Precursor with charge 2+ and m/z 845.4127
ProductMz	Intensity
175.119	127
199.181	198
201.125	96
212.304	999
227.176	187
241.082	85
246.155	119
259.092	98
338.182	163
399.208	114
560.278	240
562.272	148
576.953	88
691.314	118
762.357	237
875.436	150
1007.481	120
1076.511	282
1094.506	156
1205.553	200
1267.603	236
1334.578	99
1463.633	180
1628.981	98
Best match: ILEEENSLAEYHSR
Certainty: probable, 90%
Competing matches: none in contention
Error: +6.1 ppm | Intensity explained: 49% | Backbone bonds with an ion: 9 of 13 | Observed mass: 1688.811 Da | Order not fixed by the main ion series: N6-S7, H12-S13
Peaks accounted for:
175.119	y(1)
199.181	a(2)
201.125	SL internal
227.176	b(2)
241.082	EE-H2O internal
259.092	EE internal
399.208	y(3)
562.272	y(4)
691.314	y(5)
762.357	y(6)
875.436	y(7)
1076.511	y(9)
1205.553	y(10)
1463.633	y(12)

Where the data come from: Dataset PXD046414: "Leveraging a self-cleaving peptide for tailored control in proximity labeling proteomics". The sample comes from Homo sapiens. Enzyme: trypsin. Data acquired on Q Exactive HF. Peaks come from MaxQuant's processed lists, in which most multiply charged fragments are given as 1+.